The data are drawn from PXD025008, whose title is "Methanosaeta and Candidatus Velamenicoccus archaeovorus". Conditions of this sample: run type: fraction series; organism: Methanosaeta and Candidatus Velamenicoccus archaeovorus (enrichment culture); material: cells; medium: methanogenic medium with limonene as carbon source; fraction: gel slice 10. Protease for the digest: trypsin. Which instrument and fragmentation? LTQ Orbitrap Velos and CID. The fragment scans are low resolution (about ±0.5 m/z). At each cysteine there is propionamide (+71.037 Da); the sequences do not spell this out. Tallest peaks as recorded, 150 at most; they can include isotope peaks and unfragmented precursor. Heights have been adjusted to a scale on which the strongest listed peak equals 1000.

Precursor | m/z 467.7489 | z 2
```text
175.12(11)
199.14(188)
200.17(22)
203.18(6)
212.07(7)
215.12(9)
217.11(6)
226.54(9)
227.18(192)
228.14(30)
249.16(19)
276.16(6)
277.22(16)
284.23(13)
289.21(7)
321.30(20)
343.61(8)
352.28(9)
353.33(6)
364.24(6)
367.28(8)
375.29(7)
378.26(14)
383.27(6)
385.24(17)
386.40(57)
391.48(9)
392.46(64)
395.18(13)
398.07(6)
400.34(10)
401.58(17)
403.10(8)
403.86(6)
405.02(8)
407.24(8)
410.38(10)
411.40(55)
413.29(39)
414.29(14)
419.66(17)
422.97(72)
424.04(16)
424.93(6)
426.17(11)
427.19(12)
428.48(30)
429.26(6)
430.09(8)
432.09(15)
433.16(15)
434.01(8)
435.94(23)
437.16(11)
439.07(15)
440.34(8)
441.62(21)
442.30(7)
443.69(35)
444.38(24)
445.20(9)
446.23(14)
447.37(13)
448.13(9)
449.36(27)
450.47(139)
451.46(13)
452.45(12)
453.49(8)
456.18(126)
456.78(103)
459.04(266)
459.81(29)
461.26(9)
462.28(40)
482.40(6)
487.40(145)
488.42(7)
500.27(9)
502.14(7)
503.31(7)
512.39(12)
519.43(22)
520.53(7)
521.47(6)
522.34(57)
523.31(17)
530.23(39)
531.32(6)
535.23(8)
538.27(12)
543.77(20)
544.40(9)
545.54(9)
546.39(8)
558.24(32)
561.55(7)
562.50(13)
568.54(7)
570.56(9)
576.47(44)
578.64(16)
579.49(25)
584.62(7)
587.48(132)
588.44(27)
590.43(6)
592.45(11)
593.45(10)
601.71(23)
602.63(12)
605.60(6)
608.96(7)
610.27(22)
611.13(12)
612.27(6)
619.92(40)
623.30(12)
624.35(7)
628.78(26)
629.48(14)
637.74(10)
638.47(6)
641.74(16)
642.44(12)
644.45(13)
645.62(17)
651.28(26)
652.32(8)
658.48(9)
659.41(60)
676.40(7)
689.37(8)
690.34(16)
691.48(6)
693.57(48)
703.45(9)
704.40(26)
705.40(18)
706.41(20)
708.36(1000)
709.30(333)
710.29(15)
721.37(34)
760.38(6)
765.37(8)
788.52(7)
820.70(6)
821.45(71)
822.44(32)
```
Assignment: ILGEVM[Oxidation]EK
Match probability: 0.99
Competing matches: none found
Modified residues: oxidation on M6
Elemental formula: C40H71N9O14S
Calculated monoisotopic mass: 933.4841 Da
Explained intensity: 47%
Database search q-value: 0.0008
What each peak is: 199.14 = a2 | 227.18 = b2 | 413.29 = b4 | 414.29 = b4 iso1 | 459.04 = prec-H2O(2+) | 522.34 = y4 | 523.31 = y4 iso1 | 651.28 = y5 | 652.32 = y5 iso1 | 659.41 = b6 | 708.36 = y6 | 709.30 = y6 iso1 | 821.45 = y7 | 822.44 = y7 iso1